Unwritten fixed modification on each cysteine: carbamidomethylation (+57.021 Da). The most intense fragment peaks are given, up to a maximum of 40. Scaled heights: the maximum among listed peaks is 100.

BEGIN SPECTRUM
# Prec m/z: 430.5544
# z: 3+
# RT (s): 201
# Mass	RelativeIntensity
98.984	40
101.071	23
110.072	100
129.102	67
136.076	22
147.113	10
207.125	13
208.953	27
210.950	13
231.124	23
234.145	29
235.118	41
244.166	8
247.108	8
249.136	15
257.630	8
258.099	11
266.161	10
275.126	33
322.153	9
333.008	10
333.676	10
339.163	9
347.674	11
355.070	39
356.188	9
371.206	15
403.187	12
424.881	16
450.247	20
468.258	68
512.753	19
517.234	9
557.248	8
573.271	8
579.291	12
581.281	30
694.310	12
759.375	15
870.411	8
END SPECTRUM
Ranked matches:
- KHHQYQPHSK | high, 99%
Error: -0.9 ppm | Cleavages seen: 8 of 9 | Protein: E3 SUMO-protein ligase CBX4 (CBX4, O00257) | Residues: 126-135 | Taxon: Homo sapiens | Precursor neutral mass: 1288.641 Da | Residues the ladder does not order: H3-Q4
Interpreted peaks:
- immonium Q, 101.071
- immonium H, 110.072
- y1-H2O+, 129.102
- immonium Y, 136.076
- y1+, 147.113
- internal-PH-CO, 207.125
- y2+, 234.145
- internal-PH, 235.118
- b2-NH3+, 249.136
- b4-NH3++, 257.630
- b2+, 266.161
- internal-HH, 275.126
- internal-PHS, 322.153
- b5-NH3++, 339.163
- b5++, 347.674
- y3+, 371.206
- b6-NH3++, 403.187
- prec-NH3+++, 424.881
- y4-H2O+, 450.247
- y4+, 468.258
- y8++, 512.753
- internal-HQYQ, 557.248
- y5-NH3+, 579.291
- y9++, 581.281
- y6+, 759.375
- y7-NH3+, 870.411

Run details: The sample derives from Homo sapiens. Conditions of this sample: strain: U2OS; treatment: untreated; time: 0 h; extract: His10-SUMO-2 conjugate purification (denaturing). Enzymatic digestion was performed using trypsin. Peptide fragmentation: HCD.